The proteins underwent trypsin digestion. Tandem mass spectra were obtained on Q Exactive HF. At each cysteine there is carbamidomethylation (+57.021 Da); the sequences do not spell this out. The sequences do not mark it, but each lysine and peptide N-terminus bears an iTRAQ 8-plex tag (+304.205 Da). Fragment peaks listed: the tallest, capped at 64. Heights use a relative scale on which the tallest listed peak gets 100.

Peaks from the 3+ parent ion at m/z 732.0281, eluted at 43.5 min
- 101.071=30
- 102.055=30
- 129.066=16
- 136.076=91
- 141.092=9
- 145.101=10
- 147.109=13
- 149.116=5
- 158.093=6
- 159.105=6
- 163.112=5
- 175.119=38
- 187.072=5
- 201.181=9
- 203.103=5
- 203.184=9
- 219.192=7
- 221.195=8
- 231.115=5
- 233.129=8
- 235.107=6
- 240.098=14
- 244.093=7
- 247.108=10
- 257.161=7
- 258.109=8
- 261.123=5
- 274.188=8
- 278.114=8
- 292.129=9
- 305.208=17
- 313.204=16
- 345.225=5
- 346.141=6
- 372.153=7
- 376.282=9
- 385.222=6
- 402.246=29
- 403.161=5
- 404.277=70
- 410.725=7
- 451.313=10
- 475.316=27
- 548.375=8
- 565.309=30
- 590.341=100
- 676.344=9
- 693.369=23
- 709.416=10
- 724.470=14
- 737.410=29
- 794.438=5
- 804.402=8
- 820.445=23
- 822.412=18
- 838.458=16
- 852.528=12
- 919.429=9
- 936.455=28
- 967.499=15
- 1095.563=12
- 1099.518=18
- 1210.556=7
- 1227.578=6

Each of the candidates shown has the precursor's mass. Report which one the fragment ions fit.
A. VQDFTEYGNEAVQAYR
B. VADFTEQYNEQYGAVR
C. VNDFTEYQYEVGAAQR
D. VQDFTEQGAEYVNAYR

Choose B, VADFTEQYNEQYGAVR. For the b and y ions, the match counts are 3 for A, 17 for B, 2 for C and 3 for D.

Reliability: almost certain, 99%
Annotation: 590.341 b3 | 136.076 imm. Y | 404.277 b1 | 175.119 y1 | 101.071 imm. Q | 102.055 imm. E | 565.309 y5 | 402.246 y4 | 737.410 b4 | 936.455 y8 | 475.316 b2 | 820.445 b5-H2O | 693.369 y6 | 1099.518 y9 | 822.412 y7 | 129.066 int(GA) | 838.458 b5 | 967.499 b6 | 240.098 int(EQ-H2O) | 1095.563 b7 | 709.416 a4 | 376.282 a1 | 919.429 y8-NH3 | 292.129 int(QY) | 676.344 y6-NH3 | 258.109 int(EQ) | 804.402 y7-H2O | 274.188 y2 | 278.114 int(YN) | 257.161 y2-NH3 | 244.093 int(NE) | 372.153 int(NEQ) | 1210.556 y10-NH3 | 1227.578 y10 | 158.093 y1-NH3 | 385.222 y4-NH3 | 187.072 int(AD) | 345.225 y3